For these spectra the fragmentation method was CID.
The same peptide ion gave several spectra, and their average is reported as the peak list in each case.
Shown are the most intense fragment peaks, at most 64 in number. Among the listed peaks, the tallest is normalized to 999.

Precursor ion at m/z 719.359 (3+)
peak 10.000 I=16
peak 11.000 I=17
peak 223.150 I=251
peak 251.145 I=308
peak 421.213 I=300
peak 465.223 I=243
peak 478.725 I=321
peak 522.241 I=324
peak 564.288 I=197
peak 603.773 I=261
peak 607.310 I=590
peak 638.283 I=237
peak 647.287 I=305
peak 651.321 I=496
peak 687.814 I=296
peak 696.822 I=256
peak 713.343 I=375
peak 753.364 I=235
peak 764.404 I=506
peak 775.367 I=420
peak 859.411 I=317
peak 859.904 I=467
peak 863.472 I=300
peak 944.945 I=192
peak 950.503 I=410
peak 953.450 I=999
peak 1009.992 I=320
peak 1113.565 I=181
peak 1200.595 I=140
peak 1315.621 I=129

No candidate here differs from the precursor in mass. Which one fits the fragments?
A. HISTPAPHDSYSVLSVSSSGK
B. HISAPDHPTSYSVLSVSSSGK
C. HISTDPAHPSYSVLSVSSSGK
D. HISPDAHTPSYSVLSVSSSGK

Answer: A
A count of matched b and y ions gives 22 for A, 17 for B, 18 for C and 18 for D.

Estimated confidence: near certain
Explained peaks:
* 223.150 = a2
* 251.145 = b2
* 421.213 = b8++
* 465.223 = y5
* 478.725 = b9++
* 522.241 = b10++
* 564.288 = y6
* 603.773 = b11++
* 607.310 = b6
* 638.283 = b12-H2O++
* 647.287 = b12++
* 651.321 = y7
* 687.814 = b13-H2O++
* 696.822 = b13++
* 713.343 = precursor-H2O+++
* 753.364 = b14++
* 764.404 = y8
* 775.367 = y15++
* 859.411 = y17++
* 859.904 = y17++ isotope
* 863.472 = y9
* 944.945 = y19-NH3++
* 950.503 = y10
* 953.450 = y19++
* 1009.992 = y20++
* 1113.565 = y11
* 1200.595 = y12
* 1315.621 = y13